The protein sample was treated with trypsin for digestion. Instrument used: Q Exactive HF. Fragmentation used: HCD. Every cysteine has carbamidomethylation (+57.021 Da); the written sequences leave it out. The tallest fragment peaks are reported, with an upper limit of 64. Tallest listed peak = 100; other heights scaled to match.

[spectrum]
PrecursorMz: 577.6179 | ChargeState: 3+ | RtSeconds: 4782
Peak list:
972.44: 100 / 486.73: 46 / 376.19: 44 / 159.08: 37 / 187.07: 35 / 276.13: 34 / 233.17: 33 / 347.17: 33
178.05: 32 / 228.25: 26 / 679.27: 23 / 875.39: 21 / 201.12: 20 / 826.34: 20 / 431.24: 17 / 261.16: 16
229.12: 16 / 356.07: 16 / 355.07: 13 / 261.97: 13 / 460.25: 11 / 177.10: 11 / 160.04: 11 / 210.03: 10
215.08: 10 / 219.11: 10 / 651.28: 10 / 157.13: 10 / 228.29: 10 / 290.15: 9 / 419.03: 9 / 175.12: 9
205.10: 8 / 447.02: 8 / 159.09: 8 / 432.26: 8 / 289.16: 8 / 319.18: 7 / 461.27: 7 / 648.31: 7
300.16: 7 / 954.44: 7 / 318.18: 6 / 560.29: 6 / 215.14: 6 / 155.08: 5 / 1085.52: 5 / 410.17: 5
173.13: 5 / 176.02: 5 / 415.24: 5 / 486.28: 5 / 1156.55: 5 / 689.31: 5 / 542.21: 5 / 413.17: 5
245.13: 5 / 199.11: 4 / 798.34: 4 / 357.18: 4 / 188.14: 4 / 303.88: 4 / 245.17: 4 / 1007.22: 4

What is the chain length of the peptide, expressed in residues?
Its length is 16 residues.

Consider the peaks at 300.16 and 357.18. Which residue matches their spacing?
Measured gap 57.02 versus residue mass 57.02: a match to glycine (G).

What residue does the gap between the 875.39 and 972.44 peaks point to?
It works out to 97.05, which fits proline (P) (residue mass 97.05).

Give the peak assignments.
972.44 y8, 486.73 y8++, 159.08 a2, 187.07 b2, 276.13 internal-GFA, 347.17 internal-GFAA, 679.27 internal-PGEEEH, 875.39 y7, 431.24 y3, 290.15 internal-FAA, 300.16 b3, 954.44 y8-H2O, 560.29 y4, 1085.52 y9, 1156.55 y10, 542.21 internal-PGEEE, 413.17 internal-PGEE, 357.18 b4

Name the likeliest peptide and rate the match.
GELGFAAIPGEEEHFK [firm]